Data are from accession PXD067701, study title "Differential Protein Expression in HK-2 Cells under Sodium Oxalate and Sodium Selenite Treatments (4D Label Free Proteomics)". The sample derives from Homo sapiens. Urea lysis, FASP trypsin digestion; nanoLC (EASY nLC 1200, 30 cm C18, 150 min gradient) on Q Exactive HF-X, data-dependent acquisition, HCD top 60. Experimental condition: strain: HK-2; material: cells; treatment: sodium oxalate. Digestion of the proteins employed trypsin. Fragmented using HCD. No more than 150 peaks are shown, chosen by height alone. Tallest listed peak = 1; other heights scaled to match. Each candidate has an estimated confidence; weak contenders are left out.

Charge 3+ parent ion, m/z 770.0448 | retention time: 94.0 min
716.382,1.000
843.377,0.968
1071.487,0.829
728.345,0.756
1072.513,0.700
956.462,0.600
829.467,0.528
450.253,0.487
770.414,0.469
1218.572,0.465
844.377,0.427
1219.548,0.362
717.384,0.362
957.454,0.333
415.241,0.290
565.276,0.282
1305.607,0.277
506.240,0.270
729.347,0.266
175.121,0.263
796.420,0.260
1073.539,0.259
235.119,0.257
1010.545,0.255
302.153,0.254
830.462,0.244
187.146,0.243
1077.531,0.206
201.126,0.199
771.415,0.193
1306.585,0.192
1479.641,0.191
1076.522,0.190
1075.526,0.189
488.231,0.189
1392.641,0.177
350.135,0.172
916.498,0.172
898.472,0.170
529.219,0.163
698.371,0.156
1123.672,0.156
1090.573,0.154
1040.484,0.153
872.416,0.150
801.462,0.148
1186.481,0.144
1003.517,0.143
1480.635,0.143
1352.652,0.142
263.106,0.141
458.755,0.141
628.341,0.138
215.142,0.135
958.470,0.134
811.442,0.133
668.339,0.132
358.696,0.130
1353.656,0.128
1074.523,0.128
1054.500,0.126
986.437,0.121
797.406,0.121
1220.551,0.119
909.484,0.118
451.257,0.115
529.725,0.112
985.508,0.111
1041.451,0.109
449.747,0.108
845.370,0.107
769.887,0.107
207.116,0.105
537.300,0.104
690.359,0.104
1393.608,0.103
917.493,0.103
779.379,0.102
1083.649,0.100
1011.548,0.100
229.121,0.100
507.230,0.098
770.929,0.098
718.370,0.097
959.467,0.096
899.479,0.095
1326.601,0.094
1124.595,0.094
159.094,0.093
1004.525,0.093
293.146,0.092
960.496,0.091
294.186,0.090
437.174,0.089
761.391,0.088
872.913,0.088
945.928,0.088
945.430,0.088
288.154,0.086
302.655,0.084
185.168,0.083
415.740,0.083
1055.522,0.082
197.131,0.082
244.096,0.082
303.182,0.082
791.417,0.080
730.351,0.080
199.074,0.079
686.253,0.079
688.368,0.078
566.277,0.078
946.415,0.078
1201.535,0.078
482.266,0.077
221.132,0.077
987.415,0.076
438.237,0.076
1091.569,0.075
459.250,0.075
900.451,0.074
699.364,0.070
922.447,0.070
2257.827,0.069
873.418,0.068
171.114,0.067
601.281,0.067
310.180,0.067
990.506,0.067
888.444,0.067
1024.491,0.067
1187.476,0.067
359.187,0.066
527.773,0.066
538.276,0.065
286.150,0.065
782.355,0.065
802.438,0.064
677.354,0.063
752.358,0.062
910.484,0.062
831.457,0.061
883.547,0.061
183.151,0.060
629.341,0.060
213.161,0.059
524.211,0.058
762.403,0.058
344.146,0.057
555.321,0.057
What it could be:
1. HPSPSPLLSSSFDLDYDFQR - 0.99
Molecular formula: C104H150N26O34 | Bonds covered: 16 of 19 | Protein: Heterogeneous nuclear ribonucleoproteins C1/C2 (HNRNPC, P07910) | Protein positions: 111-130 | Peptide ends: one end was not made by the enzyme | Residues the ladder does not order: H1-P2, S3-S5
Fragment ions:
mz,ion
716.382,b7+
843.377,y6+
1071.487,y8+
728.345,y5+
956.462,y7+
829.467,b8+
450.253,y3+
1218.572,y9+
844.377,y6+ 13C
717.384,b7+ 13C
415.241,b8++
565.276,y4+
1305.607,y10+
506.240,b5+
729.347,y5+ 13C
175.121,y1+
235.119,b2+
302.153,b6++
1077.531,y19-NH3++
201.126,LS internal
1479.641,y12+
488.231,b5-H2O+
1392.641,y11+
916.498,b9+
898.472,b9-H2O+
698.371,b7-H2O+
1090.573,b11+
872.416,b16++
1003.517,b10+
1480.635,y12+ 13C
1352.652,b13+
263.106,FD internal
458.755,b9++
811.442,b8-H2O+
358.696,b7++
1353.656,b13+ 13C
451.257,y3+ 13C
985.508,b10-H2O+
449.747,b9-H2O++
917.493,b9+ 13C
229.121,DL internal
899.479,b9-H2O+ 13C
1004.525,b10+ 13C
293.146,b6-H2O++
437.174,SSFD internal
872.913,b16++ 13C
302.655,b6++ 13C
415.740,b8++ 13C
303.182,y2+
730.351,y5+ 13C2
566.277,y4+ 13C
1201.535,y9-NH3+
1091.569,b11+ 13C
873.418,b16++ 13C2
286.150,y2-NH3+